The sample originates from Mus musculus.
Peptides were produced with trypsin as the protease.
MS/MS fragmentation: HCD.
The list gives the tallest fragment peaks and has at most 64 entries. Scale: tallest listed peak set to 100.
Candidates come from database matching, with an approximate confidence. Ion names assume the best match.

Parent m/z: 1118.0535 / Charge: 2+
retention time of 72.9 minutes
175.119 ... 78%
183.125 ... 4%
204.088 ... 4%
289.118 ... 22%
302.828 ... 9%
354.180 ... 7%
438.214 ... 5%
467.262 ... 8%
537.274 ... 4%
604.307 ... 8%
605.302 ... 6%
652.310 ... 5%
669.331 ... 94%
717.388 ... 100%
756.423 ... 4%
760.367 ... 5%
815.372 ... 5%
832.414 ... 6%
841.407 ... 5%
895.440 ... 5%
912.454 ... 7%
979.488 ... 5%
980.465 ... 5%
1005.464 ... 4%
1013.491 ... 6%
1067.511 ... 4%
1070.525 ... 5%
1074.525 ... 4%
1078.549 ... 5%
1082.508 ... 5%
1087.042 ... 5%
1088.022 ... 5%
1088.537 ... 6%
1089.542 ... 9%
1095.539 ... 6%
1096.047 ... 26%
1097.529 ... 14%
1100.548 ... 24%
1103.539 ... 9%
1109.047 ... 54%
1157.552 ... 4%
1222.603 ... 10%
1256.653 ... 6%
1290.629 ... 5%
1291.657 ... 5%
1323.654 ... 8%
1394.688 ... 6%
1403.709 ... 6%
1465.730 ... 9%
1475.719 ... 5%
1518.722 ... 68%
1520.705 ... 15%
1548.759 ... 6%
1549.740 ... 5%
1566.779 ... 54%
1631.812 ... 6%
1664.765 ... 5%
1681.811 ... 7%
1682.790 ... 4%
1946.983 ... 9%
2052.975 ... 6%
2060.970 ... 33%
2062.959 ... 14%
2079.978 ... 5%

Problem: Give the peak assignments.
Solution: 175.119: y(1) +R, 604.307: y(5), 717.388: y(6) +I, 832.414: y(7) +D, 979.488: y(8) +F, 1078.549: y(9) +V, 1222.603: y(11) +GS, 1323.654: y(12) +T, 1394.688: y(13) +A, 1465.730: y(14) +A, 1566.779: y(15) +T, 1681.811: y(16) +D, 2052.975: y(21), 183.125: b(1) +[Delta:H(2)C(2)]-R, 669.331: b(7), 841.407: b(9) +TA, 912.454: b(10) +A, 1013.491: b(11) +T, 1070.525: b(12) +G, 1157.552: b(13) +S, 1403.709: b(15) +VF, 1518.722: b(16) +D, 1631.812: b(17) +I, 2060.970: b(21), 1548.759: y(15)-H2O, 1549.740: y(15)-NH3, 1664.765: y(16)-NH3, 438.214: b(5)-NH3, 537.274: b(6)-NH3, 652.310: b(7)-NH3, 895.440: b(10)-NH3, 1109.047: precursor-H2O++

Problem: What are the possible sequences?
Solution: [Delta:H(2)C(2)]-RGTGGVDTAATGSVFDISNLDR
Assignment confidence: 0.90

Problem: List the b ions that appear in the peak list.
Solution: b1, b7, b9, b10, b11, b12, b13, b15, b16, b17 and b21.

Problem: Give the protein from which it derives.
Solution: Creatine kinase U-type, mitochondrial (Ckmt1, P30275), residues 354 to 375.

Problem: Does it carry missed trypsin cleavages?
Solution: n = 1; after R1.